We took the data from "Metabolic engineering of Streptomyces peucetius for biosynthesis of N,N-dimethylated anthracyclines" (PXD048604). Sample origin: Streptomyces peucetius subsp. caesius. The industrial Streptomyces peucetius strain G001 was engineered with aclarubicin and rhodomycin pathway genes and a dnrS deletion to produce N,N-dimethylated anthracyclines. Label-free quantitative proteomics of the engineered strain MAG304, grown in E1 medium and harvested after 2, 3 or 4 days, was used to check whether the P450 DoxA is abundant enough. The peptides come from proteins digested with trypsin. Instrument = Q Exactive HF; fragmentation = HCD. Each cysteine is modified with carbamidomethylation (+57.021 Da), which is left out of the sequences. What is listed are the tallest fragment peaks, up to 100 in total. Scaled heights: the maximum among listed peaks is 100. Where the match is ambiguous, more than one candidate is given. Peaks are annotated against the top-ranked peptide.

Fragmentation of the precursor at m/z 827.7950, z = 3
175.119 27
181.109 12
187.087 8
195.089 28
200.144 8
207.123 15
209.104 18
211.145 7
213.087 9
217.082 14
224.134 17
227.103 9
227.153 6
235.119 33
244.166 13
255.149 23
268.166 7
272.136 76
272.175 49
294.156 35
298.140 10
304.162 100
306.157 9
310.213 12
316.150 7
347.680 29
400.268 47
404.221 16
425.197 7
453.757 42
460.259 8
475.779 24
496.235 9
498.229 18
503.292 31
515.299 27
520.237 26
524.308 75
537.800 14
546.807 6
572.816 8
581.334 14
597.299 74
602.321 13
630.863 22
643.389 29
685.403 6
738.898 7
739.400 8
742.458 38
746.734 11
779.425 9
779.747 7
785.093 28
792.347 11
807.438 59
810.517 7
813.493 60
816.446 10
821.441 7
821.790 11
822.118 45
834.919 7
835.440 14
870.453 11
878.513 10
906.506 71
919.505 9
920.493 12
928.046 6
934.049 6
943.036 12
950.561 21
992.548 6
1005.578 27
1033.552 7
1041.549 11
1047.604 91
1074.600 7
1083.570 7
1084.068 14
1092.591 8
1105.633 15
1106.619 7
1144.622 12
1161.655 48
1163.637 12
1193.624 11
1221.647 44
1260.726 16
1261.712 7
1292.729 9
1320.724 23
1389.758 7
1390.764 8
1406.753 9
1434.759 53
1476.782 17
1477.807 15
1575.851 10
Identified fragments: int(HA-CO) 181.11, int(PH-CO) 207.12, int(HA) 209.10, int(PL) 211.15, int(DP) 213.09, int(SE) 217.08, int(PE) 227.10, int(PH) 235.12, y(2)+ 244.17, b(2)+ 272.14, int(VSE-H2O) 298.14, int(PHA) 306.16, int(VPL) 310.21, int(VSE) 316.15, b(6)++ 347.68, y(3)+ 400.27, b(7)++ 404.22, b(8)++ 453.76, y(8)++ 475.78, b(4)+ 498.23, b(9)++ 503.29, y(4)+ 515.30, y(9)++ 524.31, b(10)-H2O++ 537.80, b(10)++ 546.81, y(10)-NH3++ 572.82, y(10)++ 581.33, b(5)+ 597.30, b(11)-H2O++ 602.32, y(11)++ 630.86, y(5)+ 643.39, y(13)++ 738.90, y(13)++ M+1 739.40, y(6)+ 742.46, y(14)-H2O++ 779.43, b(7)+ 807.44, y(7)+ 813.49, precursor-H2O+++ 821.79, precursor-NH3+++ 822.12, b(16)++ 870.45, a(8)+ 878.51, b(8)+ 906.51, y(17)++ 943.04, y(8)+ 950.56, b(9)+ 1005.58, b(19)++ 1041.55, y(9)+ 1047.60, b(10)-H2O+ 1074.60, b(10)+ 1092.59, y(20)++ 1105.63, y(10)-NH3+ 1144.62, y(10)+ 1161.66, b(11)+ 1221.65, y(11)+ 1260.73, a(12)+ 1292.73, b(12)+ 1320.72, y(12)+ 1389.76, y(12)+ M+1 1390.76, b(13)+ 1434.76, y(13)+ 1476.78, y(14)+ 1575.85
Shortlist:
* RDPEVPLVVSEVNPHAVKDRPK (99%)
Molecular formula: C109H181N33O33
Precursor mass error: +5.3 ppm
Matched intensity: 72%
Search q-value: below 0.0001
Observed mass: 2480.363 Da
Stretches of unproven order: R1-D2, P3-E4, P21-K22